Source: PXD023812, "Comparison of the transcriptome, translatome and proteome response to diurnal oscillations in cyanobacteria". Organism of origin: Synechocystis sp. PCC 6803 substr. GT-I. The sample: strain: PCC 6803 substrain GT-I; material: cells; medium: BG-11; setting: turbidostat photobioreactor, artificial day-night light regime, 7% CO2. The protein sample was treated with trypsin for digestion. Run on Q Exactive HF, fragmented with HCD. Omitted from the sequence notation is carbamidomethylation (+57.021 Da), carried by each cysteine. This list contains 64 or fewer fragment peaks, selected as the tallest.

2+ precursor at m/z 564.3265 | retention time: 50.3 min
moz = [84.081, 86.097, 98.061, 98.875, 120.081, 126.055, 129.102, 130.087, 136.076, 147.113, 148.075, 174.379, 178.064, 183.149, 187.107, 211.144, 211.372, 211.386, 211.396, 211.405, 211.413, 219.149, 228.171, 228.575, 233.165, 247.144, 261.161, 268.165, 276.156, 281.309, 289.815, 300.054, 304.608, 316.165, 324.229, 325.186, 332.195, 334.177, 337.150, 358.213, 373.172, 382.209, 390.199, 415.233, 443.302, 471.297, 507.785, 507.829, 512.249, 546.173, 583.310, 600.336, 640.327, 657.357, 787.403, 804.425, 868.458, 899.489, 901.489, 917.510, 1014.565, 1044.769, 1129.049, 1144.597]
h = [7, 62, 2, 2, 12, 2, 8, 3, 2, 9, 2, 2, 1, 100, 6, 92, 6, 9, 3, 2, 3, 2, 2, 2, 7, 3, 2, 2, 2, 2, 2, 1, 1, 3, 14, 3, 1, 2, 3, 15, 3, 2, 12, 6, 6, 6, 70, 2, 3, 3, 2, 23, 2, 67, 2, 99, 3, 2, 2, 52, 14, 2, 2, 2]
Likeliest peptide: LPLFGPLNEK
Match confidence: confident
Modifications: none; Molecular formula: C54H86N12O14; Precursor mass error: -0.2 ppm; Matched intensity: 89%; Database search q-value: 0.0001; From protein: Pilin biogenesis protein (pilC, P74465); Position in protein: 152-161; Species: Synechocystis sp.; Order taken from the database: P6-L7
Assigned peaks:
84.081,immonium K-NH3
86.097,immonium L/I
120.081,immonium F
129.102,y1-H2O
130.087,y1-NH3
147.113,y1
183.149,a2
211.144,b2
233.165,internal-LF-CO
261.161,internal-LF
268.165,internal-GPL
276.156,y2
324.229,b3
325.186,internal-PLN
358.213,internal-PLF
373.172,y3-NH3
382.209,internal-GPLN
390.199,y3
415.233,internal-PLFG
443.302,a4
471.297,b4
507.785,y9++
583.310,y5-NH3
600.336,y5
640.327,y6-NH3
657.357,y6
787.403,y7-NH3
804.425,y7
917.510,y8
1014.565,y9